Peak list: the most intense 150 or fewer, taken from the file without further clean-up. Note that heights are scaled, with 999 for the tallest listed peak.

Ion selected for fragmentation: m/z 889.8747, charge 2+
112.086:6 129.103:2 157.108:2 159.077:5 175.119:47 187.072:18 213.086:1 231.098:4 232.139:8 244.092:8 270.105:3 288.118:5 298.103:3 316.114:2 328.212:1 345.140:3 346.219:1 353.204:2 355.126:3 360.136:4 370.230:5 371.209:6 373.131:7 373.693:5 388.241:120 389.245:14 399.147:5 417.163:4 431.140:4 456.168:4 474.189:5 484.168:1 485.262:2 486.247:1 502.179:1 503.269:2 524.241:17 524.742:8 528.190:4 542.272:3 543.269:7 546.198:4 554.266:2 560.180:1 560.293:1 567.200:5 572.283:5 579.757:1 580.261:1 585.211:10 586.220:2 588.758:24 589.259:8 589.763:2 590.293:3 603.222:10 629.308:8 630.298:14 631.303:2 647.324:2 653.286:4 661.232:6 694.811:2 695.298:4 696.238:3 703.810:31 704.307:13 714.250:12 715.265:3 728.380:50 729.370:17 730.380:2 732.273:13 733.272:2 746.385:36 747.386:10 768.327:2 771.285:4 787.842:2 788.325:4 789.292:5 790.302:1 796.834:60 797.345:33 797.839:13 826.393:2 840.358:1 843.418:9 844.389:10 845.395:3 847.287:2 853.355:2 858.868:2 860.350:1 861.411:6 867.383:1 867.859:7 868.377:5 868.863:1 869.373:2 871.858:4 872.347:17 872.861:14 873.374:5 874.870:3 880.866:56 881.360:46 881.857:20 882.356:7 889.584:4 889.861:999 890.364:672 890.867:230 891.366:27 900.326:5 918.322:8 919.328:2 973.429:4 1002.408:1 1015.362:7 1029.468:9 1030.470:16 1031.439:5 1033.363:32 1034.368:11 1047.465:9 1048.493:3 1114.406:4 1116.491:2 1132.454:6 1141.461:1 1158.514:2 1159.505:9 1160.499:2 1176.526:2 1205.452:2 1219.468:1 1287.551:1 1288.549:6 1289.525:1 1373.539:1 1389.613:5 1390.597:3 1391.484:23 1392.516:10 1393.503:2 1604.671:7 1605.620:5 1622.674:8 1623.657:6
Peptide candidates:
* GEGETEEGEDVSGDGRR, probability 99%
Mods: none
Error: -0.1 ppm
Bonds covered: 14 of 16
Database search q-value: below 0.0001
Measured neutral mass: 1777.735 Da
Residues whose order the peaks leave open: G1-E2, G15-R16
Annotation: 388.24 (y3), 796.83 (y15(2+)), 880.87 (p-H2O(2+)), 728.38 (y7-H2O), 175.12 (y1), 881.36 (p-H2O(2+) isotope), 746.39 (y7), 1033.36 (b10), 703.81 (y13(2+)), 588.76 (y11(2+)), 1391.48 (b14), 881.86 (p-H2O(2+) 2nd isotope), 187.07 (b2), 524.24 (y10(2+)), 729.37 (y7-NH3), 1030.47 (y10-NH3), 630.30 (y6-NH3), 389.25 (y3 isotope), 732.27 (b7), 704.31 (y13(2+) isotope), 714.25 (b7-H2O), 1034.37 (b10 isotope), 585.21 (b6-H2O), 603.22 (b6), 844.39 (y8-NH3), 747.39 (y7 isotope), 1047.47 (y10), 1029.47 (y10-H2O), 1159.51 (y11-NH3), 843.42 (y8-H2O), 589.26 (y11(2+) isotope), 244.09 (b3), 629.31 (y6-H2O), 524.74 (y10(2+) isotope), 918.32 (b9), 882.36 (p-H2O(2+) 3rd isotope), 543.27 (y5-NH3), 1015.36 (b10-H2O), 373.13 (b4), 861.41 (y8), 371.21 (y3-NH3), 112.09 (R-NH3 immonium), 1288.55 (y12-NH3), 159.08 (a2), 789.29 (b8), 370.23 (y3-H2O), 474.19 (b5), 288.12 (int. GET), 900.33 (b9-H2O), 1389.61 (y13-NH3), 417.16 (int. EGET), 695.30 (y13-NH3(2+)), 456.17 (b5-H2O), 788.33 (y15-NH3(2+)), 771.29 (b8-H2O), 1114.41 (b11-H2O), 360.14 (int. ETE), 231.10 (int. ET), 653.29 (y12(2+)), 973.43 (y9-NH3), 431.14 (int. EGED), 270.11 (int. GET-H2O), 355.13 (b4-H2O), 345.14 (a4), 542.27 (y5-H2O), 298.10 (int. EGE-H2O), 845.40 (y8-NH3 isotope), 586.22 (b6-H2O isotope), 647.32 (y6), 768.33 (y14(2+)), 730.38 (y7-NH3 isotope), 157.11 (y1-H2O), 316.11 (int. EGE), 485.26 (y4-H2O), 733.27 (b7 isotope), 503.27 (y4), 631.30 (y6-NH3 isotope), 787.84 (y15-H2O(2+)), 919.33 (b9 isotope), 1160.50 (y11-NH3 isotope), 694.81 (y13-H2O(2+)), 1176.53 (y11), 1158.51 (y11-H2O), 589.76 (y11(2+) 2nd isotope), 580.26 (y11-NH3(2+)), 213.09 (int. ET-H2O), 486.25 (y4-NH3), 790.30 (b8 isotope), 1219.47 (b12), 1287.55 (y12-H2O), 579.76 (y11-H2O(2+)), 560.29 (y5)

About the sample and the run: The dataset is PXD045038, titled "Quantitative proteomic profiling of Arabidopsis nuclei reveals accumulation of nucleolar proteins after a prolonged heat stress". Sample source (organism): Arabidopsis thaliana. Experimental condition: strain: Col-0; material: seedling nuclei; time: 15-day-old seedlings; medium: MS medium with 1% sucrose; extract: nuclear protein extract. The proteins underwent trypsin digestion. Acquired on Q Exactive Plus.